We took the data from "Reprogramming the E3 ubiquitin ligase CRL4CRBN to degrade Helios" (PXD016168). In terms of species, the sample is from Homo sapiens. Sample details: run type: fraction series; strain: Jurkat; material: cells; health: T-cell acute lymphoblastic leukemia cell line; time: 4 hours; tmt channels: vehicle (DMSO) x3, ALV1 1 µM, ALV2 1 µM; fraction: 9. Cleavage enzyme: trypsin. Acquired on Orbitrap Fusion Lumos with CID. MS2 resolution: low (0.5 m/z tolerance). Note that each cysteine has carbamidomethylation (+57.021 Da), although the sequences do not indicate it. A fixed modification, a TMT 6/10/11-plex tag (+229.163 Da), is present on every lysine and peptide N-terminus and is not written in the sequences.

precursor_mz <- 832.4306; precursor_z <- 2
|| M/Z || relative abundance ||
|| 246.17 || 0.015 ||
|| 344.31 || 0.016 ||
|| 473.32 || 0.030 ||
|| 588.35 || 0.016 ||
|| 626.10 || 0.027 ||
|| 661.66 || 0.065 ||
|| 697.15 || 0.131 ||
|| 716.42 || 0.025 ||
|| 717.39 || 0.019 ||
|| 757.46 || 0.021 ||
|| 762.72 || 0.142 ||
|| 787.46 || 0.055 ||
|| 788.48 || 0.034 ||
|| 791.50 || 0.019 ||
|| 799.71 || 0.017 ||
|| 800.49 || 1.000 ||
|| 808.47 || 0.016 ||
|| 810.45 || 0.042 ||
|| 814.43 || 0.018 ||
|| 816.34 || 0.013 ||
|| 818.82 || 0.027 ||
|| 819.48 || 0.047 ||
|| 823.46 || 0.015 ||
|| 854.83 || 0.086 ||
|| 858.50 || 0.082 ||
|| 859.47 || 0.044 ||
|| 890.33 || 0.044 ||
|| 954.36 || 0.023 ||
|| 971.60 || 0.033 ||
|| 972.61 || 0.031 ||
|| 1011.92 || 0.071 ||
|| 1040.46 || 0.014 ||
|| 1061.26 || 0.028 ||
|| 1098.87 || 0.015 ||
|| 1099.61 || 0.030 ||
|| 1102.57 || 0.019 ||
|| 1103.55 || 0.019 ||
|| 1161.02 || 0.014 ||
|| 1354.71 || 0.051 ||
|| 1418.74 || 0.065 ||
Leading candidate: M(ox)EAENLASVIDAR
Assignment confidence: 60%
Other contenders: NEIMHSSEMK, 5%
The fragments do not clearly separate these candidates.
Measured neutral mass: 1662.847 Da
Fragment ions (first sequence):
246.17: y2
1418.74: b11